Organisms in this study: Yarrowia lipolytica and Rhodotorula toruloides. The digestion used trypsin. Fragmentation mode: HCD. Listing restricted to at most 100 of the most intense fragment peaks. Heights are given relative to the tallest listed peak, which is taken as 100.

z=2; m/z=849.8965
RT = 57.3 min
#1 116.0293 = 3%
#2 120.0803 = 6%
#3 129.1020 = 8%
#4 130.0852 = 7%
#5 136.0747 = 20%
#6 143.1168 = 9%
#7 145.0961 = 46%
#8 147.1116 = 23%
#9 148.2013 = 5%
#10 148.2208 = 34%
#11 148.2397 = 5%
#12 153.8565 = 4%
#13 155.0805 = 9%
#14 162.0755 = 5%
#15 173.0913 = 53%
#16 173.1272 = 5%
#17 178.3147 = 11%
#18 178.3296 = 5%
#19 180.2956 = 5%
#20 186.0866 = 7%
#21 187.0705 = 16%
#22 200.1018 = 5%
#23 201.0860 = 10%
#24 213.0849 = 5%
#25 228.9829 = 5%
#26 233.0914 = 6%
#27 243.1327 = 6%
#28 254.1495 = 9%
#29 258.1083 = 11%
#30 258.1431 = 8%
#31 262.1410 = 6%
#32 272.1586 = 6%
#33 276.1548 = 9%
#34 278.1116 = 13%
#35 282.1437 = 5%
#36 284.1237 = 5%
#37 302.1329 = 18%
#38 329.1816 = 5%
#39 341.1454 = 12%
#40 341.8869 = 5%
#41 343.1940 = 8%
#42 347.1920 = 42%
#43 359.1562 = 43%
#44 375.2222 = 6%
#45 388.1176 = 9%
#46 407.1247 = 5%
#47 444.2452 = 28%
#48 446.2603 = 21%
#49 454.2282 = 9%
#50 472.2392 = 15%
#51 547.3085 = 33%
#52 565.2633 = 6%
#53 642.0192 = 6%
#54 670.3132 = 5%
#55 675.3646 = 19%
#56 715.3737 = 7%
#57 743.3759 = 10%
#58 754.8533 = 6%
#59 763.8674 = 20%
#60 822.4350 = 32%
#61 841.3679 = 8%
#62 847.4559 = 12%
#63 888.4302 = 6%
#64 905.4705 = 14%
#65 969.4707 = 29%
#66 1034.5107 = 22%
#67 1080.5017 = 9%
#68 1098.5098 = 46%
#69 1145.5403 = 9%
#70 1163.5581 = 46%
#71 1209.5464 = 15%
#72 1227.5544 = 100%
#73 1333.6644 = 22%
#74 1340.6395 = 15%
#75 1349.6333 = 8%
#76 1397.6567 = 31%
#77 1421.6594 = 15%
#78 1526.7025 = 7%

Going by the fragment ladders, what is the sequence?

Precursor record: m/z 849.8965 | charge 2+ | neutral mass 1697.778 Da.

y series, read from the C-terminus, starting from water plus a proton (19.018):
y1 147.1116: +128.0938 = K
y2 276.1548: +129.0432 = E
y3 347.1920: +71.0372 = A
y4 446.2603: +99.0683 = V
y5 547.3085: +101.0482 = T
y6 675.3646: +128.0561 = Q
y7 822.4350: +147.0704 = F
y8 969.4707: +147.0357 = M(+15.99)
y9 1098.5098: +129.0391 = E
y10 1227.5544: +129.0446 = E
y11 1340.6395: +113.0851 = L/I
y12 1397.6567: +57.0172 = G
y13 1526.7025: +129.0458 = E
From the last y ion to the intact peptide (MH+): 172.08 = a gap that fits A + T (order open)

The b-ion series, read from the N-terminus, with a start of 1.007 (one proton):
b2 173.0913: +172.0840 = a gap that fits A + T (order open)
b3 302.1329: +129.0416 = E
b4 359.1562: +57.0233 = G
b5 472.2392: +113.0830 = L/I

From these steps alone: [gap 172.0840]EGLEEM(ox)FQTVAEK. L = Leu or Ile.

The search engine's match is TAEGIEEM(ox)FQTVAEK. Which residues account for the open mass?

172.0840: TA, 172.085 by calculation
Total: 1697.782 Da calculated, 1697.778 Da from the precursor.

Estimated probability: 0.99
Annotation: 1227.5544 = y10, 173.0913 = b2, 1163.5581 = y10-CH4SO, 145.0961 = a2, 1098.5098 = y9, 359.1562 = b4, 347.1920 = y3, 547.3085 = y5, 822.4350 = y7, 1397.6567 = y12, 969.4707 = y8, 444.2452 = a5, 147.1116 = y1, 1333.6644 = y12-CH4SO, 1034.5107 = y9-CH4SO, 446.2603 = y4, 675.3646 = y6, 302.1329 = b3, 187.0705 = internal-EG, 1209.5464 = y10-H2O, 472.2392 = b5, 1340.6395 = y11, 905.4705 = y8-CH4SO, 341.1454 = b4-H2O, 258.1083 = internal-AEG, 201.0860 = internal-AE, 254.1495 = internal-TVA-H2O, 454.2282 = b5-H2O, 1080.5017 = y9-H2O, 155.0805 = b2-H2O, 276.1548 = y2, 258.1431 = y2-H2O, 129.1020 = y1-H2O, 1526.7025 = y13, 130.0852 = y1-NH3, 272.1586 = internal-TVA, 243.1327 = internal-IE, 120.0803 = Imm-F, 754.8533 = y13-H2O 2+, 284.1237 = b3-H2O, 329.1816 = y3-H2O